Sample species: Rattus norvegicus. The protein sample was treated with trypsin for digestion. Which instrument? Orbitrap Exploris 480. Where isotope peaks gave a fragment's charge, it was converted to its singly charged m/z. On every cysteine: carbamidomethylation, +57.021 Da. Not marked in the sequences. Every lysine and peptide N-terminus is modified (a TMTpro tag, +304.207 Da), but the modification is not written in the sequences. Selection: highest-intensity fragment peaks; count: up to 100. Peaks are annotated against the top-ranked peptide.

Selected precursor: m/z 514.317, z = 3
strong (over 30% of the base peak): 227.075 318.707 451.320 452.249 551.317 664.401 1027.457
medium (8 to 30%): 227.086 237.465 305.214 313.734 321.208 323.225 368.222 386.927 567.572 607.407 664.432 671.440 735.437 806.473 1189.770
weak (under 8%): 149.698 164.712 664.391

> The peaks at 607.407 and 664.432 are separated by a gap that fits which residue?
The step is 57.025; glycine (G) has residue mass 57.021 and matches it.

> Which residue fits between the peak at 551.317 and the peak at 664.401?
Taking the difference yields 113.084, in agreement with leucine or isoleucine (L/I), residue mass 113.084.

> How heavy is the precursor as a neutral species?
The m/z less the proton mass (1.00728), all multiplied by 3, is 1539.929 Da.

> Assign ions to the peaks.
y1 at 451.320; b2 at 551.317; b3 at 664.401; b1 at 452.249; y4 at 664.432; b5 at 806.473; b4 at 735.437; intact tag at 305.214; y3 at 607.407; b4-CH4SO at 671.440

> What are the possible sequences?
1. M[Oxidation]VLAAAGGVK, 99%

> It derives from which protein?
Cytochrome b-c1 complex subunit 1, mitochondrial (Uqcrc1, Q68FY0), residues 229 to 238.

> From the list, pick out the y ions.
y1, y3 and y4.

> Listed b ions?
b1, b2, b3, b4 and b5.